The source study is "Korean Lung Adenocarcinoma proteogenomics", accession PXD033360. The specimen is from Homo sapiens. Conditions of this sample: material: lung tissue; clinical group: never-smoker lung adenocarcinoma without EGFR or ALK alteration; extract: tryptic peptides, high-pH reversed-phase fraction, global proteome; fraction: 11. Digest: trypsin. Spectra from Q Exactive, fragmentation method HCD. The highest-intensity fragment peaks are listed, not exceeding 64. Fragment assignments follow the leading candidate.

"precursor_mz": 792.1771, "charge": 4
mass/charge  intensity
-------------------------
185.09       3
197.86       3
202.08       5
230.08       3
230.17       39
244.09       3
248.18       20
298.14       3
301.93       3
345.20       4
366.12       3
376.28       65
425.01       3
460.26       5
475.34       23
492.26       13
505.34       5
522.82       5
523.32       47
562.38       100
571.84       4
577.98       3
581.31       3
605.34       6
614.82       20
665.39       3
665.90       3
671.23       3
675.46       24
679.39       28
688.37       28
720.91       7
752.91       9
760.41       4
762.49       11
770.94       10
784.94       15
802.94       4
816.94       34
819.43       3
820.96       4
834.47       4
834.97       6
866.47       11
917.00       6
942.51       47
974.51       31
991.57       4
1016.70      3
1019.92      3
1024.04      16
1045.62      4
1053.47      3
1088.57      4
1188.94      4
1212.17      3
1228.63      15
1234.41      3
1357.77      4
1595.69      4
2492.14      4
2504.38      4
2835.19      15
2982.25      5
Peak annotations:
  376.28 y1
  475.34 y2
  562.38 y3
  675.46 y4
  762.49 y5
  991.57 y7
  460.26 b2
  688.37 b4
  1045.62 b5
  523.32 b5^2
  571.84 b6^2
  1357.77 b8
  679.39 b8^2
  752.91 b9^2
  816.94 b10^2
  866.47 b11^2
  917.00 b12^2
  974.51 b13^2
  1024.04 b14^2
  185.09 int PS
  202.08 int NS
  230.08 int DN
  244.09 int QD
  230.17 intact tag
Likeliest peptide: [TMT6plex]-TEIDK[TMT6plex]PSQM[Oxidation]QVTDVQDNSISVK[TMT6plex]
Probability correct: 0.99
PTMs: a TMT 6/10/11-plex tag on the N-terminus, a TMT 6/10/11-plex tag on K5, oxidation on M9 and a TMT 6/10/11-plex tag on K22 | Molecular formula: C126[13C]12H232N31[15N]3O47S | Calculated mass: 3164.6843 Da | Intensity explained: 65% | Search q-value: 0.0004 | Protein match: Fibronectin (FN1, P02751) | Species: Homo sapiens | Precursor neutral mass: 3164.679 Da | Stretches of unproven order: T1-E2, I3-D4, S7-Q8, D16-N17